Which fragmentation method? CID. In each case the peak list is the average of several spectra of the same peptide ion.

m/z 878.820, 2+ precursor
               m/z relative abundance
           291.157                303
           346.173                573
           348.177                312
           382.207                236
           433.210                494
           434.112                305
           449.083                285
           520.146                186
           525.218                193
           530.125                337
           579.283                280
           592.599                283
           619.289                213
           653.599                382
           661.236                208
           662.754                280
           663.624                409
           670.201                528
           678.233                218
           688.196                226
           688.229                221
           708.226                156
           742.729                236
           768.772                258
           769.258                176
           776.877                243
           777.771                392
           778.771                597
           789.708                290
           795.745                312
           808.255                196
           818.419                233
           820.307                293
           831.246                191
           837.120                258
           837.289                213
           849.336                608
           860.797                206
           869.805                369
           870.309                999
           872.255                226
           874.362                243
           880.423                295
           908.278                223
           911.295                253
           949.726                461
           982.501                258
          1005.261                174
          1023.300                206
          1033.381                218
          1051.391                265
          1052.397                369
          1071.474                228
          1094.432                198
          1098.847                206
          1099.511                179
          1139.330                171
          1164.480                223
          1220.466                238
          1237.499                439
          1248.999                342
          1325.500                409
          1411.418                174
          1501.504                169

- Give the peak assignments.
  346.173 -> y4, 433.210 -> y5, 619.289 -> y6, 849.336 -> y8, 1051.391 -> y10, 662.754 -> y12^2, 777.771 -> y14^2, 520.146 -> b5, 908.278 -> b8, 1023.300 -> b9, 1411.418 -> b12, 1033.381 -> y10-H2O, 768.772 -> y14-H2O^2, 769.258 -> y14-NH3^2, 869.805 -> parent-H2O^2, 870.309 -> parent-NH3^2

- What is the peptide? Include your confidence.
  SDN(+0.98)DSWSDDDWSGGGR (confidence 99%)

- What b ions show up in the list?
  b5, b8, b9 and b12.

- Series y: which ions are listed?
  y4, y5, y6, y8, y10, y12 and y14.

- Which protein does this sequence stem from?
  DEAD-box ATP-dependent RNA helicase 3A, chloroplastic (RH3A, A0A1D6GDY8), residues 668 to 683; the same sequence is also encoded elsewhere (other genes: 1).